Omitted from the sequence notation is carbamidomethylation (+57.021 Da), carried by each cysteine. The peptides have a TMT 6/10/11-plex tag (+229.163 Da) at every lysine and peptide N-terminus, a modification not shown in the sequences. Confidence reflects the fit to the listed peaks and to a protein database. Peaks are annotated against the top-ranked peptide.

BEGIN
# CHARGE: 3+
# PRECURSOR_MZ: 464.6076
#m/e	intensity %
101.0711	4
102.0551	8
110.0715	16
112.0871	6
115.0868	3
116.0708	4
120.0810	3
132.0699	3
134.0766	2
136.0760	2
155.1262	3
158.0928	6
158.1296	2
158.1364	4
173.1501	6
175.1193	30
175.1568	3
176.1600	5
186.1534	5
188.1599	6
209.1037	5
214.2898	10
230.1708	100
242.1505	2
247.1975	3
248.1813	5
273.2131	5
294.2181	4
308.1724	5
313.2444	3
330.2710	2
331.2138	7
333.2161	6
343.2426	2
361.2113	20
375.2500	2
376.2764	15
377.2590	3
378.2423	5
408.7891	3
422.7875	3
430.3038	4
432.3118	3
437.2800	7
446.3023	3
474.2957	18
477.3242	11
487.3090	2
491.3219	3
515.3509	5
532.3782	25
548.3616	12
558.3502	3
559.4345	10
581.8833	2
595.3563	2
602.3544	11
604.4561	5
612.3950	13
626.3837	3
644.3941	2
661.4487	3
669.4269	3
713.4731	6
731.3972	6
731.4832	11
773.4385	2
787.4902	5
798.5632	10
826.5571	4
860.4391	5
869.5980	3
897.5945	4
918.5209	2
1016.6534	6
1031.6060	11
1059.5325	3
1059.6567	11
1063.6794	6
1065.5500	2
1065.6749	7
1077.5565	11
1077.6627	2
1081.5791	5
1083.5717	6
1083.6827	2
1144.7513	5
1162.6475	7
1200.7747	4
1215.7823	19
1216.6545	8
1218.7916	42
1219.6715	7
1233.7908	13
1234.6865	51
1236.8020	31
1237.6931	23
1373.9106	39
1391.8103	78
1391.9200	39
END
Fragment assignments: [(101.0711, "Q immonium"), (102.0551, "E immonium"), (112.0871, "R-NH3 immonium"), (158.0928, "y1-NH3"), (175.1193, "y1"), (230.1708, "whole tag"), (331.2138, "y3++"), (333.2161, "a1"), (361.2113, "b1"), (446.3023, "a2"), (474.2957, "b2"), (515.3509, "y2-NH3"), (532.3782, "y2"), (602.3544, "b3"), (644.3941, "y3-NH3"), (731.3972, "b4"), (773.4385, "y4-NH3"), (860.4391, "b5"), (918.5209, "y5"), (1031.6060, "y6"), (1391.8103, "p")]
Best match: MLQEEKR, probability 99%
Mods: only the fixed ones
Cleavages seen: 6 of 6
Protein: Mitochondrial potassium channel (CCDC51, Q96ER9)
Taxon: Homo sapiens
Measured neutral mass: 1390.801 Da

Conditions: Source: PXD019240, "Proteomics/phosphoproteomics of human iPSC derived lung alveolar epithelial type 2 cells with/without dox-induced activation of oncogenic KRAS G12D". The sample was prepared from Homo sapiens. Recorded for this sample: strain: iPSC line with NKX2-1 GFP and SFTPC tdTomato reporters; material: iPSC-derived alveolar epithelial type 2 cells; genotype: doxycycline-inducible KRAS G12D in AAVS1; extract: whole proteome; tmt mix: doxycycline vs vehicle. The protease used was trypsin. The mass spectrometer used for acquisition was Q Exactive HF-X. Fragment peaks have been charge-reduced to 1+ wherever their charge could be determined.